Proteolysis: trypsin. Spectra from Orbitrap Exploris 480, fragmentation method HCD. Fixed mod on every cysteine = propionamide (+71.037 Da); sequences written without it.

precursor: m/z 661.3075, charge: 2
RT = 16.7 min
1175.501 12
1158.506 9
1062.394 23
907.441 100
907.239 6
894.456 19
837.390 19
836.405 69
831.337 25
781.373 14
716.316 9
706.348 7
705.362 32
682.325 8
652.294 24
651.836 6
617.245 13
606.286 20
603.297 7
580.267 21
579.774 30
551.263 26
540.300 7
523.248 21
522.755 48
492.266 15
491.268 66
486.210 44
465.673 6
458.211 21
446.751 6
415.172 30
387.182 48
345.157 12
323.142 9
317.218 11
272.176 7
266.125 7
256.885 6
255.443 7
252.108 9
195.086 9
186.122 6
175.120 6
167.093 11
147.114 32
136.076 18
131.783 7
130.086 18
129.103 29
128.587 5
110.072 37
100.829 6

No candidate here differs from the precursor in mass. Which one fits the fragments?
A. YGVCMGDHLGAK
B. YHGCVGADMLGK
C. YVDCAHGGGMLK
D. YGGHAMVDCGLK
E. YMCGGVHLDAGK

YGGHAMVDCGLK, listed as D. Series b and y, matched ions: 4 for A, 4 for B, 4 for C, 17 for D and 3 for E.

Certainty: very strong
Explained peaks:
110.072 → imm(H)
129.103 → y1-H2O
130.086 → y1-NH3
136.076 → imm(Y)
147.114 → y1
167.093 → GH-CO internal
195.086 → GH internal
252.108 → GGH internal
266.125 → GHA internal
317.218 → y3
345.157 → CGL internal
415.172 → b4
458.211 → a5
486.210 → b5
491.268 → y4
522.755 → y9++
551.263 → y10++
579.774 → y11++
606.286 → y5
617.245 → b6
652.294 → parent-H2O++
705.362 → y6
716.316 → b7
831.337 → b8
836.405 → y7
907.441 → y8
1062.394 → b10
1175.501 → b11